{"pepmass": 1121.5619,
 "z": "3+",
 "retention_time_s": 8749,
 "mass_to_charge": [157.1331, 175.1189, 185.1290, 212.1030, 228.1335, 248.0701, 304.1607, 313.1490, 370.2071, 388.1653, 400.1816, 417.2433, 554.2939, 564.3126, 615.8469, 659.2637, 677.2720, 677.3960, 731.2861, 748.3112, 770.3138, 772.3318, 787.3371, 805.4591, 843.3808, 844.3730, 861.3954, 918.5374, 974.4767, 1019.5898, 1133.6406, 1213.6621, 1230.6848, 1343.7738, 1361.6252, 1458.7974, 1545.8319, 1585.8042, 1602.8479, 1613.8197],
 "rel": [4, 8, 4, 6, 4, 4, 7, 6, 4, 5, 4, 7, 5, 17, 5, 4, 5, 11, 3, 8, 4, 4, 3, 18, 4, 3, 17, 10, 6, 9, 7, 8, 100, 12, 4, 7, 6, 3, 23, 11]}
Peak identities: a2 157.1331; y1 175.1189; b2 185.1290; int(PN) 212.1030; int(NL) 228.1335; int(SC(cam)) 248.0701; y2 304.1607; int(PNT) 313.1490; int(IC(cam)N) 388.1653; int(NLGD) 400.1816; y3 417.2433; int(PNTLQ) 554.2939; y4 564.3126; y10 2+ 615.8469; y5 677.3960; b7-NH3 731.2861; b7 748.3112; y6 805.4591; b8-H2O 843.3808; b8-NH3 844.3730; b8 861.3954; y7 918.5374; b9 974.4767; y8 1019.5898; y9 1133.6406; y10-NH3 1213.6621; y10 1230.6848; y11 1343.7738; b12 1361.6252; y12 1458.7974; y13 1545.8319; y14-NH3 1585.8042; y14 1602.8479
Call: AISC(cam)MGQIIC(cam)NLGDNLGSDLPNTLQIFLER, 0.99
Error: +5.1 ppm
Intensity explained: 91%
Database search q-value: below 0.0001
From protein: Cullin-associated NEDD8-dissociated protein 1 (CAND1, Q86VP6)
Organism: Homo sapiens
Precursor neutral mass: 3361.664 Da

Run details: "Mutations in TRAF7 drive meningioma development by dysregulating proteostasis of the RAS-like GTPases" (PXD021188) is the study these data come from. Organism(s): Homo sapiens. Sample details: material: primary meningeal cells; extract: tryptic digest, total proteome. The proteins underwent trypsin digestion. Mass spectrometer used: Q Exactive HF.